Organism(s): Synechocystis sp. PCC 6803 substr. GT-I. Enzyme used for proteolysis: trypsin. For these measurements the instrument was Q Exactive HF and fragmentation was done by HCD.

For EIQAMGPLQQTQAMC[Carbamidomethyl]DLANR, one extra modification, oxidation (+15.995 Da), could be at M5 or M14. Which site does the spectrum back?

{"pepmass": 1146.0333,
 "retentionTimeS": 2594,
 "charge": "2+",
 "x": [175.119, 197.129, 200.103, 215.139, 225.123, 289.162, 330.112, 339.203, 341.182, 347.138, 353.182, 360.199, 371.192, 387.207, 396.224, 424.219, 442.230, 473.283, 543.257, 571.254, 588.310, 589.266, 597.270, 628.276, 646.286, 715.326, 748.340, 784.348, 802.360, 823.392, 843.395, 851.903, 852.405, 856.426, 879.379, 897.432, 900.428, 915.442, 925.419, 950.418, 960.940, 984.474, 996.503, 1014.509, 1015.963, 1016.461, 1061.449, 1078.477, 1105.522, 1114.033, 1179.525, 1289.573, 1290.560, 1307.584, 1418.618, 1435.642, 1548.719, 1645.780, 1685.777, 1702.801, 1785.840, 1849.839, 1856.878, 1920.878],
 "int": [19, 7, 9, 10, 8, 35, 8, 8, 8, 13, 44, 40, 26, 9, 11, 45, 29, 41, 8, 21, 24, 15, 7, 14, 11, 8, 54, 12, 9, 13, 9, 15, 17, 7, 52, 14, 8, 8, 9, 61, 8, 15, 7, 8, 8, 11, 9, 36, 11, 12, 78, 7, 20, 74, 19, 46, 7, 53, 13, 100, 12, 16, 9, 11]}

Putting the modification on M5 matches y(10)+ at 1179.525, y(11)+ at 1307.584 and y(15)+ at 1702.801; putting it on M14 does not. EIQAM[Oxidation]GPLQQTQAMC[Carbamidomethyl]DLANR, with M5 as the site.

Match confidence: firm, 99%
Peaks accounted for: 175.12 [y(1)+]; 200.10 [int(QA)]; 215.14 [a(2)+]; 225.12 [b(2)-H2O+]; 289.16 [y(2)+]; 339.20 [int(PLQ)]; 347.14 [int(QAM[Oxidation])]; 353.18 [b(3)-H2O+]; 360.20 [y(3)+]; 371.19 [b(3)+]; 396.22 [int(GPLQ)]; 424.22 [b(4)-H2O+]; 442.23 [b(4)+]; 473.28 [y(4)+]; 571.25 [b(5)-H2O+]; 588.31 [y(5)+]; 589.27 [b(5)+]; 628.28 [b(6)-H2O+]; 646.29 [b(6)+]; 748.34 [y(6)+]; 823.39 [y(14)++]; 843.40 [y(15)-NH3++]; 851.90 [y(15)++]; 852.41 [y(15)++ isotope]; 856.43 [b(8)+]; 879.38 [y(7)+]; 925.42 [y(16)++]; 950.42 [y(8)+]; 960.94 [y(17)++]; 984.47 [b(9)+]; 1015.96 [y(18)-H2O++]; 1016.46 [y(18)-NH3++]; 1061.45 [y(9)-NH3+]; 1078.48 [y(9)+]; 1114.03 [precursor-CH4SO++]; 1179.53 [y(10)+]; 1289.57 [y(11)-H2O+]; 1290.56 [y(11)-NH3+]; 1307.58 [y(11)+]; 1418.62 [y(12)-NH3+]; 1435.64 [y(12)+]; 1548.72 [y(13)+]; 1645.78 [y(14)+]; 1702.80 [y(15)+]; 1785.84 [y(16)-CH4SO+]; 1849.84 [y(16)+]; 1856.88 [y(17)-CH4SO+]; 1920.88 [y(17)+]